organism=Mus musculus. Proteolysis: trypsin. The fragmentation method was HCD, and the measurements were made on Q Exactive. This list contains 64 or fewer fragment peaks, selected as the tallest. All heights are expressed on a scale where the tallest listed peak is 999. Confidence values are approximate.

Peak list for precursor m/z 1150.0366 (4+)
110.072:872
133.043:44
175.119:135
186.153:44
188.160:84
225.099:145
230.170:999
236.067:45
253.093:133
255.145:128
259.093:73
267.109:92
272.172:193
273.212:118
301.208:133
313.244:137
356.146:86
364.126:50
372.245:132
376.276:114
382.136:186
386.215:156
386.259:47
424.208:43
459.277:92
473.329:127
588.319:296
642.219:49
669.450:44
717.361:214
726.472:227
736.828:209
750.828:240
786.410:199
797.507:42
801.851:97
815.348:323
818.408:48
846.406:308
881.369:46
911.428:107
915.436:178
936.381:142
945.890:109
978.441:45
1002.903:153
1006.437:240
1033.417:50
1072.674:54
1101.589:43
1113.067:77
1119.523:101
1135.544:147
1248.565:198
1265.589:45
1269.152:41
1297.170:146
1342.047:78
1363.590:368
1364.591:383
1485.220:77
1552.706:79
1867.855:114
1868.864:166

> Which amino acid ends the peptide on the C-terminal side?
Residue: arginine (R).

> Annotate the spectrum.
175.12 is y(1); 272.17 is y(2); 386.22 is y(3); 786.41 is y(7); 1135.54 is y(10); 1552.71 is y(14); 1867.86 is y(17); 1113.07 is y(18)²⁺; 1297.17 is y(22)²⁺; 301.21 is b(1); 372.25 is b(2); 459.28 is b(3); 588.32 is b(4); 717.36 is b(5); 846.41 is b(6); 1006.44 is b(7); 1119.52 is b(8); 1248.57 is b(9); 1363.59 is b(10); 750.83 is b(11)²⁺; 815.35 is b(12)²⁺; 1002.90 is b(15)²⁺; 255.15 is y(2)-NH3; 936.38 is b(14)-H2O²⁺; 273.21 is a(1); 818.41 is a(6); 978.44 is a(7); 225.10 is internal-DH-CO; 253.09 is internal-DH; 259.09 is internal-EE; 267.11 is internal-HE; 364.13 is internal-EDH-H2O; 382.14 is internal-EDH; 669.45 is internal-PTLK(+229.16); 110.07 is immonium H; 133.04 is immonium C(cam); 230.17 is intact tag; 1364.59 is b(10) isotope; 1868.86 is y(17) isotope

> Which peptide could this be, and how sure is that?
(+229.16)-AASEEEC(+57.02)LEDHEMEDGPTLK(+229.16)PAFGMTQGYEGTLENPR [99%]

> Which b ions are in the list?
b1, b2, b3, b4, b5, b6, b7, b8, b9, b10, b11, b12 and b15.

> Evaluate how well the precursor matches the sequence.
Expected m/z 1150.0357; deviation +0.8 ppm.